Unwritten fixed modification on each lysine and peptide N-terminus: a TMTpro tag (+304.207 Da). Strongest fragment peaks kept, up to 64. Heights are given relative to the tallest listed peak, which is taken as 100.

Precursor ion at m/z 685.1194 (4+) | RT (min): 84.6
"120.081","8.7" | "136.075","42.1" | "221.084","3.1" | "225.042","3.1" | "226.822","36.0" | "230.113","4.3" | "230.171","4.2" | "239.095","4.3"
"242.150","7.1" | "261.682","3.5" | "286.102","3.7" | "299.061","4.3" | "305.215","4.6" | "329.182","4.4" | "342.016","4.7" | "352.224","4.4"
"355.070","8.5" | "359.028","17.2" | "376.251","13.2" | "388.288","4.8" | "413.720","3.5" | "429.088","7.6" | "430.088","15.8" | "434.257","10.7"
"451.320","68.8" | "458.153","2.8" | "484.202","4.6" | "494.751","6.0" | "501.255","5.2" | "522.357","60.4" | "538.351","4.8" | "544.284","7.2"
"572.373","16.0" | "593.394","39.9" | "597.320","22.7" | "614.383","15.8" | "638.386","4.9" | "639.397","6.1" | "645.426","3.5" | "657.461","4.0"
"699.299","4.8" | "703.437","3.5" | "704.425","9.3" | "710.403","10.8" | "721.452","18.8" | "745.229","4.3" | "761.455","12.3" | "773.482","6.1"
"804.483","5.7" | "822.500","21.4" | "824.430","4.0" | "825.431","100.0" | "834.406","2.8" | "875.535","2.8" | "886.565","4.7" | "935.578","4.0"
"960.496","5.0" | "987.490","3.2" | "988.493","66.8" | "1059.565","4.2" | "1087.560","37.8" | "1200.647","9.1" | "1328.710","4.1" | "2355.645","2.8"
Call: EYIDYVLQTSDGNITQAAK (confidence 60%) / EYIDYVLQSSEGNITQAAK (confidence 30%)
More than one sequence is compatible with the scan.
Precursor neutral mass: 2736.448 Da
Assigned peaks (best match): {"imm(Y)": 136.075, "int(QT)": 230.113, "int(LQ)": 242.150, "y2++": 261.682, "tag ion": 305.215, "int(NIT)": 329.182, "b1": 434.257, "y1": 451.320, "y2": 522.357, "y3": 593.394, "b2": 597.320, "y4-H2O": 703.437, "y4-NH3": 704.425, "b3": 710.403, "y4": 721.452, "y5-H2O": 804.483, "y5": 822.500, "b4": 825.431, "y6": 935.578, "a5": 960.496, "b5": 988.493, "a6": 1059.565, "b6": 1087.560, "b7": 1200.647, "b8": 1328.710}

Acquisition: Digestion enzyme: trypsin. Acquisition instrument: Orbitrap Fusion Lumos.